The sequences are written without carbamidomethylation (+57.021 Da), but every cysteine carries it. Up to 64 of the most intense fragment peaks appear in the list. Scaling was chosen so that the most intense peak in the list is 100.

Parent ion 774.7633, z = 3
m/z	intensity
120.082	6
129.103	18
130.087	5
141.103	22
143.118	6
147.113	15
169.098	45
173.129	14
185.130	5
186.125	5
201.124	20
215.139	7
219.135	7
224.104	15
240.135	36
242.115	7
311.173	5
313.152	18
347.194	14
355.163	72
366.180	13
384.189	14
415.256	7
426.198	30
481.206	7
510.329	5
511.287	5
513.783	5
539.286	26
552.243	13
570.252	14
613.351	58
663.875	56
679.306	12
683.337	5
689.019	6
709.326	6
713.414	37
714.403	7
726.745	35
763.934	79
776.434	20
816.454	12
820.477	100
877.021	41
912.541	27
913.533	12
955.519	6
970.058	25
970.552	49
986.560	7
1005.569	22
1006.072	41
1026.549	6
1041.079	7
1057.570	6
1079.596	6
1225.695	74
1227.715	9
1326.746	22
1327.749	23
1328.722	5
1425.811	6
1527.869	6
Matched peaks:
m/z 129.103: y1-H2O
m/z 130.087: y1-NH3
m/z 141.103: PA-CO internal
m/z 147.113: y1
m/z 169.098: PA internal
m/z 173.129: TV-CO internal
m/z 185.130: AI internal
m/z 201.124: TV internal
m/z 215.139: LT internal
m/z 224.104: b3-H2O
m/z 240.135: PAA internal
m/z 242.115: b3
m/z 311.173: PAAA internal
m/z 313.152: b4
m/z 347.194: y3
m/z 355.163: PAAD internal
m/z 366.180: b5-H2O
m/z 384.189: b5
m/z 415.256: LTVT internal
m/z 426.198: PAADA internal
m/z 481.206: b6-H2O
m/z 539.286: PAADAI internal
m/z 552.243: b7-H2O
m/z 570.252: b7
m/z 613.351: y12 2+
m/z 663.875: y13 2+
m/z 683.337: b8
m/z 713.414: y14 2+
m/z 726.745: y22 3+
m/z 763.934: y15 2+
m/z 816.454: y7
m/z 820.477: y16 2+
m/z 877.021: y17 2+
m/z 912.541: y18 2+
m/z 970.058: y19 2+
m/z 970.552: y19 2+ M+1
m/z 986.560: y9
m/z 1005.569: y20 2+
m/z 1006.072: y20 2+ M+1
m/z 1041.079: y21 2+
m/z 1079.596: b23-H2O 2+
m/z 1225.695: y12
m/z 1326.746: y13
m/z 1327.749: y13 M+1
m/z 1425.811: y14
Candidates:
  GSPAADAILTVTPAAAVLRAEAEK (confidence 0.99)
Modified residues: none
Chemical formula: C101H172N28O34
Precursor error: +3.9 ppm
Backbone bonds with an ion: 15 of 23
Species: Homo sapiens
Neutral mass: 2321.268 Da

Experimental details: The sample was obtained from Homo sapiens. Sample details: method: Q Exactive, LC-MS/MS. The digesting enzyme was trypsin. Acquired with HCD fragmentation.